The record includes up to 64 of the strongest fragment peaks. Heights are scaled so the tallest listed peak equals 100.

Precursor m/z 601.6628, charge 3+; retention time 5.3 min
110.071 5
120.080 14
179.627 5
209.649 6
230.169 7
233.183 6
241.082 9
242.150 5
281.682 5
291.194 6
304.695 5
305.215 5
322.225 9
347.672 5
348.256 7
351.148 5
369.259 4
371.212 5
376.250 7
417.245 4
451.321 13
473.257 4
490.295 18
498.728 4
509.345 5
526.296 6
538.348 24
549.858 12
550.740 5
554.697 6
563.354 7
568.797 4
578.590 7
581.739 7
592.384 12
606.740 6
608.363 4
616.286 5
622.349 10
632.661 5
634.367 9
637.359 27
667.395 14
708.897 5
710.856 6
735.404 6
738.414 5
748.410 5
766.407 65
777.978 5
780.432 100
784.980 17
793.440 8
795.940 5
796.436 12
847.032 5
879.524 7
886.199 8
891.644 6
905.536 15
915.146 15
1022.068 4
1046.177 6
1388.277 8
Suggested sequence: [+304.2071]-AGGFEIQEESK[+304.2071]
Estimated confidence: 99%
Calculated monoisotopic mass: 1801.9707 Da; Share of listed intensity explained: 33%; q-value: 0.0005; Order not fixed by the main ion series: I6-Q7
Peak labels:
120.08	immonium F
305.22	whole tag
348.26	a1
376.25	b1
451.32	y1
490.30	b3
538.35	y2
637.36	b4
667.40	y3
738.41	a5
766.41	b5
796.44	y4

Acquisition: Sampled organism(s): Homo sapiens. Sample conditions: run type: fraction series; material: spinal cord tissue; extract: high-pH reversed-phase peptide fraction; fraction: 60. Digest: trypsin. Note that the data were acquired on Orbitrap Astral with HCD fragmentation.